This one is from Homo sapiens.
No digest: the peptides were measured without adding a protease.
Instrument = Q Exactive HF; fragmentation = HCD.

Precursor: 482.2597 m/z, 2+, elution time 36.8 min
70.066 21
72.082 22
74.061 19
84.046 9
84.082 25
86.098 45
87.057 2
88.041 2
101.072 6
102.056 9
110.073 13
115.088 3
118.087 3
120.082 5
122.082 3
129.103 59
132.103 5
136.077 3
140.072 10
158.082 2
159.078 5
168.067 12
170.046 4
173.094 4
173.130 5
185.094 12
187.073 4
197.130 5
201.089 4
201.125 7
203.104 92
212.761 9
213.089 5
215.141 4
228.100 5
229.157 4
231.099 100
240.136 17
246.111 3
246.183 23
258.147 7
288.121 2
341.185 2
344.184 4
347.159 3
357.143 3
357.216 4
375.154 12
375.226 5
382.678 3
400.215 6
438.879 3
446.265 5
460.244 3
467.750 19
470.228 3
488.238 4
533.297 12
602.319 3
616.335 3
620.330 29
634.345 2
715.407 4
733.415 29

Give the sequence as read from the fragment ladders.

Precursor m/z 482.2597, charge 2+, neutral mass 962.505 Da.

Stepping through the y ions from the C-terminus, beginning from water plus a proton (19.018):
y1 118.087: +99.069 = V
y2 246.183: +128.096 = K
y3 375.226: +129.043 = E
y4 446.265: +71.039 = A
y5 533.297: +87.032 = S
y6 620.330: +87.033 = S
y7 733.415: +113.085 = L/I
The last y ion falls 230.10 short of MH+, which corresponds to a gap (could be E + T, or M + V, in either order)

Here is the b series, read from the N-terminus and starting from a proton (1.007):
b2 231.099: +230.092 = a gap (could be E + T, or M + V, in either order)
b3 344.184: +113.085 = L/I

Partial sequence: [230.092]LSSAEKV. L = Leu or Ile.

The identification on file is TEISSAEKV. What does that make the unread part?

TE accounts for the 230.092 gap (calc. 230.090).
Whole peptide: calculated 962.492 Da, measured 962.505.

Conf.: 99%
Peaks accounted for:
- 118.09: y1+
- 246.18: y2+
- 375.23: y3+
- 446.27: y4+
- 533.30: y5+
- 620.33: y6+
- 733.42: y7+
- 231.10: b2+
- 344.18: b3+
- 229.16: y2-NH3+
- 357.22: y3-H2O+
- 258.15: y5-H2O++
- 602.32: y6-H2O+
- 715.41: y7-H2O+
- 213.09: b2-H2O+
- 74.06: a1+
- 203.10: a2+
- 159.08: internal SA
- 173.09: internal AE-CO
- 173.13: internal IS-CO
- 201.09: internal AE
- 201.13: internal IS
- 228.10: internal SSA-H2O
- 246.11: internal SSA
- 288.12: internal SAE
- 375.15: internal SSAE
- 72.08: imm. V
- 84.05: imm. E-H2O
- 84.08: imm. K-NH3
- 86.10: imm. L/I
- 102.06: imm. E